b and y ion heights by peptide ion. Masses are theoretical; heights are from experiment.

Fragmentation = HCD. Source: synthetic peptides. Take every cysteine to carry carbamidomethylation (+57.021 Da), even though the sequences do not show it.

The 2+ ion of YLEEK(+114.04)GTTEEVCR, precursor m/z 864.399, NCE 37
	175.119;110 <y1>
	277.155;210 <b2>
	335.150;120 <y2>
	434.218;150 <y3>
	563.261;170 <y4>
	692.303;130 <y5>
	793.351;210 <y6>
	894.399;180 <y7>
	951.420;999 <y8>
	1193.558;270 <y9>
	1322.600;130 <y10>
	1451.643;190 <y11>

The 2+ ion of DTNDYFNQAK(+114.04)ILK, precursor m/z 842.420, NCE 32
	147.113;370 <y1>
	217.082;390 <b2>
	260.197;390 <y2>
	331.125;230 <b3>
	373.281;320 <y3>
	446.152;729 <b4>
	609.215;110 <b5>
	615.419;340 <y4>
	619.848;20 <y9^2>
	686.456;440 <y5>
	756.284;50 <b6>
	814.515;250 <y6>
	928.557;899 <y7>
	1069.422;40 <b9>
	1075.626;999 <y8>
	1238.689;360 <y9>
	1353.716;230 <y10>
	1467.759;70 <y11>

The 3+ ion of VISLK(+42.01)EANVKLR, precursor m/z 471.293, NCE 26
	175.119;20 <y1>
	213.160;100 <b2>
	288.203;20 <y2>
	300.192;10 <b3>
	415.248;20 <y7^2>
	416.298;30 <y3>
	500.301;250 <y8^2>
	515.366;10 <y4>
	556.843;100 <y9^2>
	600.359;999 <y10^2>
	629.409;30 <y5>
	656.901;100 <y11^2>
	700.446;70 <y6>
	829.489;110 <y7>
	999.595;50 <y8>

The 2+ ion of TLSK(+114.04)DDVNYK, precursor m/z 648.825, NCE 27
	147.113;90 <y1>
	215.139;300 <b2>
	302.171;60 <b3>
	310.176;100 <y2>
	330.172;40 <b5^2>
	424.219;130 <y3>
	498.243;80 <y7^2>
	523.287;100 <y4>
	541.759;999 <y8^2>
	544.309;30 <b4>
	598.301;170 <y9^2>
	638.314;100 <y5>
	753.341;380 <y6>
	774.363;40 <b6>
	873.431;50 <b7>
	987.474;40 <b8>
	995.479;170 <y7>
	1082.511;889 <y8>
	1150.537;40 <b9>

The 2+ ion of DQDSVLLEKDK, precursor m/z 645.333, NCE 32
	147.113;130 <y1>
	244.093;909 <b2>
	262.140;300 <y2>
	359.120;390 <b3>
	373.226;20 <y6^2>
	390.235;430 <y3>
	422.761;20 <y7^2>
	446.152;210 <b4>
	466.277;30 <y8^2>
	519.277;470 <y4>
	523.790;70 <y9^2>
	545.220;90 <b5>
	587.819;120 <y10^2>
	632.361;649 <y5>
	658.304;60 <b6>
	745.445;999 <y6>
	771.388;30 <b7>
	844.514;320 <y7>
	931.546;539 <y8>
	1046.573;939 <y9>
	1143.553;50 <b10>